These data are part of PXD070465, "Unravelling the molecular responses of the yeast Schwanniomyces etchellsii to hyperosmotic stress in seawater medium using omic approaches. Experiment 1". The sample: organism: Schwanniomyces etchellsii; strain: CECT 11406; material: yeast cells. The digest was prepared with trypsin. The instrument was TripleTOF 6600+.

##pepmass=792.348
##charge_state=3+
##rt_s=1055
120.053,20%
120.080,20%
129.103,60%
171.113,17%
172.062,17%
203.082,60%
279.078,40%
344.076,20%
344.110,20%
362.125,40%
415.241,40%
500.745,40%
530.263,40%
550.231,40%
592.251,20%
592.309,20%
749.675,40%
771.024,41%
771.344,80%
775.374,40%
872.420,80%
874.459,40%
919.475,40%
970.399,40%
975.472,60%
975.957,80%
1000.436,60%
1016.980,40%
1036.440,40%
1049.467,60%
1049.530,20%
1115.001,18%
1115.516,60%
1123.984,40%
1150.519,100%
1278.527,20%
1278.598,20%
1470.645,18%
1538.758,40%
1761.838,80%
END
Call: M(+15.99)MM(+15.99)TSGQAVKYDGAFDC(+57.02)FRK (prob. 40%) / M(+15.99)M(+15.99)MTSGQAVKYDGAFDC(+57.02)FRK (prob. 25%) / MM(+15.99)M(+15.99)TSGQAVKYDGAFDC(+57.02)FRK (prob. 25%)
Identified fragments (best match): imm. F at 120.080, y1-H2O at 129.103, b2 at 279.078, b3-CH4SO at 362.125, y8++ at 500.745, y4-H2O at 592.309, precursor-CH4SO+++ at 771.024, y6 at 872.420, y17++ at 975.472, y9 at 1115.516, y15 at 1761.838